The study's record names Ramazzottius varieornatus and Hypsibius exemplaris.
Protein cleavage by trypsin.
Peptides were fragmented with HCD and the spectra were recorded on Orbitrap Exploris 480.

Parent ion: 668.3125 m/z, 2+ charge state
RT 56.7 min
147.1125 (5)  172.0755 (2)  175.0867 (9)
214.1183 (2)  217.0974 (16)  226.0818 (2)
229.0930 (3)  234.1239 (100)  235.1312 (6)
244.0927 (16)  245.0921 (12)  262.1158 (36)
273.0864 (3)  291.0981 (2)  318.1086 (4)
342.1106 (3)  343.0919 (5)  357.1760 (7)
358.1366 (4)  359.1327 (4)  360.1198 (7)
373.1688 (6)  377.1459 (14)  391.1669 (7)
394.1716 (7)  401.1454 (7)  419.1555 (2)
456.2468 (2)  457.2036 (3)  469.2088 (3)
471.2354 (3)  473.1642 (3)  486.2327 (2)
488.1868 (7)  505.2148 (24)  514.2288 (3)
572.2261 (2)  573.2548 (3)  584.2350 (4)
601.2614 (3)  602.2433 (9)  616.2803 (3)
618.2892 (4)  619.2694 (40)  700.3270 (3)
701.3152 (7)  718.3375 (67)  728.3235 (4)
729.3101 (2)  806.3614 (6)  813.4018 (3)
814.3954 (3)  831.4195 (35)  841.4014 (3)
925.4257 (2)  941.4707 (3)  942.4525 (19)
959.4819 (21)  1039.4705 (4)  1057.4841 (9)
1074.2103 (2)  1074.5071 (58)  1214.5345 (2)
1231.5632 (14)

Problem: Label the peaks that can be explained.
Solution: 147.1125 is y1 +K, 619.2694 is y5, 718.3375 is y6 +V, 831.4195 is y7 +I, 959.4819 is y8 +Q, 1074.5071 is y9 +D, 262.1158 is b2 +NF, 377.1459 is b3 +D, 618.2892 is b5 +QI, 373.1688 is y3-H2O, 602.2433 is y5-NH3, 701.3152 is y6-NH3, 814.3954 is y7-NH3, 941.4707 is y8-H2O, 942.4525 is y8-NH3, 471.2354 is y8-H2O^2+, 1057.4841 is y9-NH3, 245.0921 is b2-NH3, 359.1327 is b3-H2O, 360.1198 is b3-NH3, 601.2614 is b5-NH3, 700.3270 is b6-NH3, 234.1239 is a2, 214.1183 is internal VN, 229.0930 is internal NN, 244.0927 is internal DQ, 357.1760 is internal DQI, 358.1366 is internal NNE, 456.2468 is internal DQIV, 457.2036 is internal VNNE, 473.1642 is internal NNED

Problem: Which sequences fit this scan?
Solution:
1. NFDQIVNNEDK (very high)

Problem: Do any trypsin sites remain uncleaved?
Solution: None present.

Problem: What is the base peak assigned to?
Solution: m/z 234.1239: a2, the first 2 residues (NF), charge 1+, minus CO.

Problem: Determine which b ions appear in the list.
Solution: b2, b3 and b5.